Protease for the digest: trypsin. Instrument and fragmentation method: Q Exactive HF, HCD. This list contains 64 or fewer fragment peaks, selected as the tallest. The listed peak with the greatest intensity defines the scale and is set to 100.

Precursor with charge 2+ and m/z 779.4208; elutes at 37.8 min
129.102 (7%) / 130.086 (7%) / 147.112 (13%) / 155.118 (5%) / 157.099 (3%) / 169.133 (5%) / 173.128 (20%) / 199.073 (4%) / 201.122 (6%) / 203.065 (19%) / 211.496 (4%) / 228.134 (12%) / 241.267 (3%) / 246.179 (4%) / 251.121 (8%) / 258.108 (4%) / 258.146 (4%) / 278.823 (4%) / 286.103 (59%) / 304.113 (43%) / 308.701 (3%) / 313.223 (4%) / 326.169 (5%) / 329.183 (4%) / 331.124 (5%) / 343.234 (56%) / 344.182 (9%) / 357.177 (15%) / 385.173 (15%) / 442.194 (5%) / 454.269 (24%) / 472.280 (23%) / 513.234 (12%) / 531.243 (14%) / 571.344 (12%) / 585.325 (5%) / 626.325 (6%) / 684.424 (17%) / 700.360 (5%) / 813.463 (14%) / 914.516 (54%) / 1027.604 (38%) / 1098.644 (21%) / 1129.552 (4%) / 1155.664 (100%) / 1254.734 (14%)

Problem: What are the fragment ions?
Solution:
ion	m/z
y1 +K	147.112
y2 +V	246.179
y3 +P	343.234
y4 +E	472.280
y5 +V	571.344
y6 +L	684.424
y7 +E	813.463
y8 +T	914.516
y9 +I	1027.604
y10 +A	1098.644
y11 +G	1155.664
y12 +V	1254.734
b2 +SD	203.065
b3 +T	304.113
b6 +VGA	531.243
y1-H2O	129.102
y1-NH3	130.086
y4-H2O	454.269
b3-H2O	286.103
b4-H2O	385.173
b5-H2O	442.194
b6-H2O	513.234
b7-H2O	626.325
int. TV-CO	173.128
int. TV	201.122
int. VGA	228.134
int. TVG	258.146
int. VEP	326.169
int. TVGA	329.183
int. ITE	344.182

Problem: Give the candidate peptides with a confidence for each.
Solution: SDTVGAITELVEPVK
Match confidence: 0.99

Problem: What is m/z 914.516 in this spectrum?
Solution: What appears at m/z 914.516 is y8, namely the last 8 residues (TELVEPVK), charge 1+.